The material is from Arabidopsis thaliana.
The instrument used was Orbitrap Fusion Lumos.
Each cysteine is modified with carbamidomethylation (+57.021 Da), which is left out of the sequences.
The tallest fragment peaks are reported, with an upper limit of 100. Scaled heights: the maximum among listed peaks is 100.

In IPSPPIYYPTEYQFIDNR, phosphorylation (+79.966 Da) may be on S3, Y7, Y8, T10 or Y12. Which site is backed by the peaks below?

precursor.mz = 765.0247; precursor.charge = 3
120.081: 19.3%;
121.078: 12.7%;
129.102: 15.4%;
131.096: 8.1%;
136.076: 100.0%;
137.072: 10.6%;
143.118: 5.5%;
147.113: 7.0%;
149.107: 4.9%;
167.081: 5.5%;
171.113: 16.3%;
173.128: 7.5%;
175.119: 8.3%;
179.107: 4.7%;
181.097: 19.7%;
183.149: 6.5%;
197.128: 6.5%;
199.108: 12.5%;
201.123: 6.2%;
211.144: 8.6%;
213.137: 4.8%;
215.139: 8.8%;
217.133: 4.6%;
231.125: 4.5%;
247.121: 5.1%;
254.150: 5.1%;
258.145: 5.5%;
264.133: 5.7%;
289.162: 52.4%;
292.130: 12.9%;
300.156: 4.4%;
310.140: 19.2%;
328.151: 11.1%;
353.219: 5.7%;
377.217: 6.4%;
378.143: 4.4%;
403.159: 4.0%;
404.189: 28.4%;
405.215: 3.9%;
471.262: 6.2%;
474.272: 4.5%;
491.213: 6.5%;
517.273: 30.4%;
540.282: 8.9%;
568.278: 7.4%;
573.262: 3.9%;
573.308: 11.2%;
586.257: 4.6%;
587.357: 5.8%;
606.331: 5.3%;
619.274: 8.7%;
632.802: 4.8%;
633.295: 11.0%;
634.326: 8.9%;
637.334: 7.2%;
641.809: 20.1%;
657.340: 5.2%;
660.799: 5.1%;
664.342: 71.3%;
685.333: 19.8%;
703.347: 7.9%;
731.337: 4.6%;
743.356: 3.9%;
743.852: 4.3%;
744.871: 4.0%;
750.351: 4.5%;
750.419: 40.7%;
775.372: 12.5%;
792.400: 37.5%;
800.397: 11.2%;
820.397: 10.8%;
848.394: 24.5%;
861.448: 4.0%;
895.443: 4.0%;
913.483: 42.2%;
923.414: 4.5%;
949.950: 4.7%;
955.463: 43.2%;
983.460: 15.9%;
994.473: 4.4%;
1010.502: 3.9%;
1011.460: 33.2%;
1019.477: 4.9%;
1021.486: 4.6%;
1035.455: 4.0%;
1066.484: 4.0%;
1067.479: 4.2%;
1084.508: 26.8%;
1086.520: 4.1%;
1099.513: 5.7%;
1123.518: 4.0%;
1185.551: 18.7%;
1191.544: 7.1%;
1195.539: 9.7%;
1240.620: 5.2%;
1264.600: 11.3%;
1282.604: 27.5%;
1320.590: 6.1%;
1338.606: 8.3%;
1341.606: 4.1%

S3 is the site: IPS[+79.9663]PPIYYPTEYQFIDNR. Modification at S3 explains b3 at 378.143 and b6 at 685.333; modification at Y7 does not. Checked against b3 at 378.143, b6 at 685.333 and b7 at 848.394: S3 fits, no fit for Y8. A modification at S3 accounts for b7 at 848.394, b8 at 1011.460 and y10 at 1282.604, whereas one at T10 does not.

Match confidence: 99%
Peaks accounted for:
y1 175.12
y2 289.16
y3 404.19
y4 517.27
y5 664.34
y6 792.40
y7 955.46
y8 1084.51
y9 1185.55
y10 1282.60
y10 2+ 641.81
b2 211.14
b3 378.14
b6 685.33
b7 848.39
b8 1011.46
b11 1338.61
y6-NH3 775.37
y8-NH3 1067.48
y10-H2O 1264.60
y10-H2O 2+ 632.80
y10-NH3 2+ 633.30
y15-NH3 2+ 949.95
b4-H3PO4 377.22
b5-H3PO4 474.27
b6-H3PO4 587.36
b7-H3PO4 750.42
b8-H3PO4 913.48
b10-H2O 1191.54
b11-H3PO4 1240.62
b11-H2O 1320.59
a2 183.15
a6 657.34
a7 820.40
a8 983.46
PT-CO internal 171.11
PT-H2O internal 181.10
PT internal 199.11
YQ-CO internal 264.13
YQ internal 292.13
PTE-H2O internal 310.14
PTE internal 328.15
PPIY internal 471.26
YPTE internal 491.21
PTEYQ internal 619.27
PPIYY internal 634.33
immonium F 120.08
immonium Y 136.08